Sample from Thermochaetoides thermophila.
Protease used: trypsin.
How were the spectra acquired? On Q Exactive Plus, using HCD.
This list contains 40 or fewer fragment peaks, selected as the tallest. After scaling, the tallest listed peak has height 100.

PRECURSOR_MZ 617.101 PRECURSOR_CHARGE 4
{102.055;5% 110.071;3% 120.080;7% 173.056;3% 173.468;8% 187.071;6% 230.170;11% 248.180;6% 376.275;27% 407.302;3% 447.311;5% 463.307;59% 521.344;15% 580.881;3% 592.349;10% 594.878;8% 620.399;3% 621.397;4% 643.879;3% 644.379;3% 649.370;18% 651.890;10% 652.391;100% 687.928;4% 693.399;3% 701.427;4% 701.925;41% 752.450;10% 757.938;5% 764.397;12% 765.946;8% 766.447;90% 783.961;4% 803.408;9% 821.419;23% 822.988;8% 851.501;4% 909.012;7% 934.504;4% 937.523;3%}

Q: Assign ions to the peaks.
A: 102.055: immonium E, 120.080: immonium F, 173.056: internal GD, 187.071: internal GE, 230.170: intact tag, 376.275: y1+, 407.302: b3++, 463.307: y2+, 521.344: b5++, 592.349: y3+, 594.878: b6++, 643.879: b7-NH3++, 644.379: b7-NH3++ isotope, 649.370: y4+, 652.391: b7++, 701.925: b8++, 757.938: b9-NH3++, 764.397: y5+, 766.447: b9++, 803.408: y6-H2O+, 821.419: y6+, 822.988: b10++, 851.501: b11++, 909.012: b12++, 934.504: y7+, 937.523: b13++

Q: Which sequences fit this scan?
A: (tmt)-IK(tmt)LNNFDVELGDGESK(tmt) (confidence 99%)

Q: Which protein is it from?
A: asparagine--tRNA ligase (CTHT_0069950, G0SHG6, Chaetomium thermophilum), residues 140 to 155.

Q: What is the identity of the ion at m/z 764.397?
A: The peak at m/z 764.397 is y5+: the last 5 residues (DGESK), charge 1+.

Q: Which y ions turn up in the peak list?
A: y1, y2, y3, y4, y5, y6 and y7.

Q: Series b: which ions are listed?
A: b3, b5, b6, b7, b8, b9, b10, b11, b12 and b13.